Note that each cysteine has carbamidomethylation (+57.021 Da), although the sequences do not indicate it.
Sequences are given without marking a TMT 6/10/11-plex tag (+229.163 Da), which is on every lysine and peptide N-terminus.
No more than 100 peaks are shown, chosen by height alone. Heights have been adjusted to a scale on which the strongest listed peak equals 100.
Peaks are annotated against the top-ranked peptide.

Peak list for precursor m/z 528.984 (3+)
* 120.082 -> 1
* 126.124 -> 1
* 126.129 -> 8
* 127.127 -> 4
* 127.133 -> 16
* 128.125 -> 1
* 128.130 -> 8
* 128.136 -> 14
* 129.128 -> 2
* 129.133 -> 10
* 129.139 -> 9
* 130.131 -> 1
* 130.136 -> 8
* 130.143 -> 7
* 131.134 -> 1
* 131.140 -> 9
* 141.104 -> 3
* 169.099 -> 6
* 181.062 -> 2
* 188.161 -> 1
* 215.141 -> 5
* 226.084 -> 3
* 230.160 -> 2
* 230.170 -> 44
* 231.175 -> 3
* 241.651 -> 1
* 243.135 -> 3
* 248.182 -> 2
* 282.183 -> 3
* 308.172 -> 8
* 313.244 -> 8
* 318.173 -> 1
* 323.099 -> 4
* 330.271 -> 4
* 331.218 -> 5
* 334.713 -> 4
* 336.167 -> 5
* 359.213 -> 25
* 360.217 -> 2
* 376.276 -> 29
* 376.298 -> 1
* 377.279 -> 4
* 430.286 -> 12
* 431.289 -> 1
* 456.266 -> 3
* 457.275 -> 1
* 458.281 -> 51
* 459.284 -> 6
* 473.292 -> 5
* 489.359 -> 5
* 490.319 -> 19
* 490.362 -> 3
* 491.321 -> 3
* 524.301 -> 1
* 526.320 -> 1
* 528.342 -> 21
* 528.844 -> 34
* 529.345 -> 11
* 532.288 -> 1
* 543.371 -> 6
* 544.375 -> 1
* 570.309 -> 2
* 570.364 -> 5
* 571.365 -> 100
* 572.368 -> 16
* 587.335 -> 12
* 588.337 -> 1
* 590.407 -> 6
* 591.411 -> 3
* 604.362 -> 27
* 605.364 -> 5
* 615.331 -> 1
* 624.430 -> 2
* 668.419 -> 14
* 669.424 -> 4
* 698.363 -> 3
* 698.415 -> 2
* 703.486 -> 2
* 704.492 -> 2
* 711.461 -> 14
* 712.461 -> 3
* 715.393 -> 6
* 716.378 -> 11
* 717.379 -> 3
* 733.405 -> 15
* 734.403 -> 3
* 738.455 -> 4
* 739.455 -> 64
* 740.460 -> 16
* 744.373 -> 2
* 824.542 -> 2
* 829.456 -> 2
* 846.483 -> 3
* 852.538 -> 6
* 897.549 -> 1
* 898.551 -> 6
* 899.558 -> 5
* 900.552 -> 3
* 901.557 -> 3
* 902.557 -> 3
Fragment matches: 376.276 [y1 +K] | 490.319 [y2 +N] | 604.362 [y3 +N] | 733.405 [y4 +E] | 846.483 [y5 +L] | 359.213 [b1 +E] | 458.281 [b2 +V] | 571.365 [b3 +L] | 668.419 [b4 +P] | 739.455 [b5 +A] | 852.538 [b6 +L] | 473.292 [y2-NH3] | 587.335 [y3-NH3] | 715.393 [y4-H2O] | 716.378 [y4-NH3] | 829.456 [y5-NH3] | 331.218 [a1] | 430.286 [a2] | 543.371 [a3] | 711.461 [a5] | 824.542 [a6] | 141.104 [int(PA-CO)] | 169.099 [int(PA)] | 215.141 [int(LE-CO)] | 243.135 [int(LE)] | 282.183 [int(LPA)] | 230.170 [intact tag] | 126.124 [reporter ion] | 126.129 [reporter ion] | 127.127 [reporter ion] | 127.133 [reporter ion] | 128.125 [reporter ion] | 128.130 [reporter ion] | 128.136 [reporter ion] | 129.128 [reporter ion] | 129.133 [reporter ion] | 129.139 [reporter ion] | 130.131 [reporter ion] | 130.136 [reporter ion] | 130.143 [reporter ion] | 131.134 [reporter ion] | 131.140 [reporter ion] | 231.175 [intact tag isotope] | 360.217 [b1 isotope] | 377.279 [y1 isotope] | 431.289 [a2 isotope] | 459.284 [b2 isotope] | 491.321 [y2 isotope] | 544.375 [a3 isotope] | 572.368 [b3 isotope] | 588.337 [y3-NH3 isotope] | 605.364 [y3 isotope] | 669.424 [b4 isotope] | 712.461 [a5 isotope] | 717.379 [y4-NH3 isotope] | 734.403 [y4 isotope] | 740.460 [b5 isotope]
Candidate: EVLPALENNK (confidence 0.99)
Explained intensity: 78% | Cleavages seen: 9 of 9 | From protein: Prefoldin subunit 2 (PFDN2, Q9UHV9) | Organism: Homo sapiens | Neutral mass: 1583.930 Da | Order taken from the database: none

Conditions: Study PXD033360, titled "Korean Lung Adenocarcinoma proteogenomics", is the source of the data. Sample from Homo sapiens. The sample: material: lung tissue; clinical group: never-smoker lung adenocarcinoma without EGFR or ALK alteration; extract: tryptic peptides, high-pH reversed-phase fraction, global proteome; fraction: 16. Digestion protease: trypsin. Instrument: Q Exactive; fragmentation: HCD.